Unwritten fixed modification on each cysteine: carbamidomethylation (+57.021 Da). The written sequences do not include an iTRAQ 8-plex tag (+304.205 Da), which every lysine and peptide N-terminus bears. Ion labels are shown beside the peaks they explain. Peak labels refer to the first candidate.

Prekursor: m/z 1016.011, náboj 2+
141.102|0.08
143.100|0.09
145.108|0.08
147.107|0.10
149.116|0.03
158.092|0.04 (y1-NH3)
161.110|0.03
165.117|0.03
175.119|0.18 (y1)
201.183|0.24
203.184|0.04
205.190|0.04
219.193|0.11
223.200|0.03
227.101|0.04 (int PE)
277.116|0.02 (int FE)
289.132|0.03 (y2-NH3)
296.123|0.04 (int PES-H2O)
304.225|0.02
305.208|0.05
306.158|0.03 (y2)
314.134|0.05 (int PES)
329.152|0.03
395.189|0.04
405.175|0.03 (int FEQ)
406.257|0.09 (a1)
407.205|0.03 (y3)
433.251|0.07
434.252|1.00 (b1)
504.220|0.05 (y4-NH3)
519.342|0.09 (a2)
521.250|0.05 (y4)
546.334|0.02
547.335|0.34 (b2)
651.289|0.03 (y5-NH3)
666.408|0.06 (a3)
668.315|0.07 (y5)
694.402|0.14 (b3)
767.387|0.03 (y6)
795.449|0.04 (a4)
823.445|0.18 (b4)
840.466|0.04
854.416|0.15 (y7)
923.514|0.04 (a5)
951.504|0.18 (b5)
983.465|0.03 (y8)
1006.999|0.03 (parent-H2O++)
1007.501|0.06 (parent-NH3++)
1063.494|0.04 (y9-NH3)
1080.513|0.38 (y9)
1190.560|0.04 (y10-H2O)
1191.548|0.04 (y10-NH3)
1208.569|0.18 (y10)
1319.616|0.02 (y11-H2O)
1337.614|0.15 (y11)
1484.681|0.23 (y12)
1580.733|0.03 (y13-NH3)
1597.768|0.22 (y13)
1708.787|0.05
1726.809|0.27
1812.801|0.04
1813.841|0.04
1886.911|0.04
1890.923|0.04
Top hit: EIFEQPESVFNTMR
Confidence: 99%
Modified residues: only the fixed ones; Molecular formula: C83[13C]7H139N22[15N]O28S; Calculated monoisotopic mass: 2030.0086 Da; Bond coverage: 13 of 13; Precursor neutral mass: 2030.007 Da; Order not shown by the fragments: none

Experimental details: The proteins underwent trypsin digestion. Measured on Q Exactive.